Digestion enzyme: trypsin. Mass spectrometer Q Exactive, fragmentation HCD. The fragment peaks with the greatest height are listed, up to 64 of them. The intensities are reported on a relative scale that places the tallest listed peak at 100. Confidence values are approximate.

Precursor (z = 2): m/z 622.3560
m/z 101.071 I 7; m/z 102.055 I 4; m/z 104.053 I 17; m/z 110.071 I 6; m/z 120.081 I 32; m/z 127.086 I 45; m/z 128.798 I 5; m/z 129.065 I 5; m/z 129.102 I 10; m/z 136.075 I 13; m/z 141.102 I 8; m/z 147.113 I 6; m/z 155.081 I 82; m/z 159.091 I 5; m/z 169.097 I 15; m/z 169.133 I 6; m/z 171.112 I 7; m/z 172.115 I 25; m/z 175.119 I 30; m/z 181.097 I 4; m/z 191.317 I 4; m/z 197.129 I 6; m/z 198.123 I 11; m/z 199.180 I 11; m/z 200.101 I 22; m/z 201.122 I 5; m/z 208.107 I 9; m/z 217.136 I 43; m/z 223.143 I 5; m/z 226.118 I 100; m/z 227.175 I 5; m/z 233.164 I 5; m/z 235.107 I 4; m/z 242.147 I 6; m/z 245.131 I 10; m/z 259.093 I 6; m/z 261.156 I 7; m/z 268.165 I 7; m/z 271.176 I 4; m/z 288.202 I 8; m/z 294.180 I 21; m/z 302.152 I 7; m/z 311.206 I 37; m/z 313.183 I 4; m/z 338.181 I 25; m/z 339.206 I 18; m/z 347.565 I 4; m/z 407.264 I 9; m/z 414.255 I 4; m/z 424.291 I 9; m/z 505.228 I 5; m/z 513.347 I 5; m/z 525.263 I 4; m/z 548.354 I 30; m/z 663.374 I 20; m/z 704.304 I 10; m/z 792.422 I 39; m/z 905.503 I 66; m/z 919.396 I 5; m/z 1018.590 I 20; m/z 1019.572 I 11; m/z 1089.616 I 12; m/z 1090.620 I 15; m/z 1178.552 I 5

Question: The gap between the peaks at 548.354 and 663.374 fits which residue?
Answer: Gap of 115.020 observed, consistent with residue mass 115.027 for aspartate (D).

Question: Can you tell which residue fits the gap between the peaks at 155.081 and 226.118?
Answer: Delta = 71.037; match: alanine (A) (residue mass 71.037).

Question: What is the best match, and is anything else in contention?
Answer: GPALLEDFILR (confidence 99%)

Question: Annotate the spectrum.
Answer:
ion	m/z
E immonium	102.055
F immonium	120.081
a2+	127.086
PA-CO internal	141.102
b2+	155.081
PA internal	169.097
y1+	175.119
a3+	198.123
LL-CO internal	199.180
b3-H2O+	208.107
b3+	226.118
LL internal	227.175
FI-CO internal	233.164
FI internal	261.156
y2-NH3+	271.176
y2+	288.202
a4+	311.206
b4+	339.206
LEDF internal	505.228
y4+	548.354
y5+	663.374
y6+	792.422
y7+	905.503
y8+	1018.590
y9+	1089.616
y9+ 13C	1090.620

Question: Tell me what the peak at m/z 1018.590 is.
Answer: The peak at m/z 1018.590 is assigned to y8+, which represents the last 8 residues (LLEDFILR), charge 1+.

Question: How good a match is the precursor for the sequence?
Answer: From the calculated m/z, 622.3559, an error of +0.2 ppm follows.

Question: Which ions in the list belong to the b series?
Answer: b2, b3 and b4.